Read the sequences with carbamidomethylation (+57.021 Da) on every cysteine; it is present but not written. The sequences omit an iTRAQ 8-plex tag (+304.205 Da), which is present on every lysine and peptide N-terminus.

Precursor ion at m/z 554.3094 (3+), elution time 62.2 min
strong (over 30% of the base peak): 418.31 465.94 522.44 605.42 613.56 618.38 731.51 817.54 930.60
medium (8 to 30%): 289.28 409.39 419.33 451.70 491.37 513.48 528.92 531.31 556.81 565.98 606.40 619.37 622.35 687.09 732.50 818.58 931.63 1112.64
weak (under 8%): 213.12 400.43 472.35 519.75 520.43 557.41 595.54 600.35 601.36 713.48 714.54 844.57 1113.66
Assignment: SVNPDILSLENR
Match probability: 0.99
Close rivals: -
Precursor error: -2.1 ppm; Matched intensity: 92%; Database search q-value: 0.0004; From protein: Telomerase protein component 1 (Tep1, O08653)
Assignments: {"y2": 289.28, "b5++": 409.39, "y3": 418.31, "y3 13C": 419.33, "b6++": 465.94, "b2": 491.37, "b7-H2O++": 513.48, "b7++": 522.44, "y9++": 528.92, "y4": 531.31, "b8-H2O++": 556.81, "b8++": 565.98, "y5-H2O": 600.35, "b3": 605.42, "b3 13C": 606.40, "b9-H2O++": 613.56, "y5": 618.38, "y5 13C": 619.37, "b9++": 622.35, "b10++": 687.09, "y6-H2O": 713.48, "y6": 731.51, "y6 13C": 732.50, "b5": 817.54, "b5 13C": 818.58, "y7": 844.57, "b6": 930.60, "b6 13C": 931.63, "b8-H2O": 1112.64}

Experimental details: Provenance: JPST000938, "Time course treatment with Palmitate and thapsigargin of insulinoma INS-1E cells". The sample under study is from Rattus rattus. Digestion protease: trypsin. The instrument in this experiment was LTQ Orbitrap Velos; ions were fragmented by CID. The fragment scans are low resolution (about ±0.5 m/z).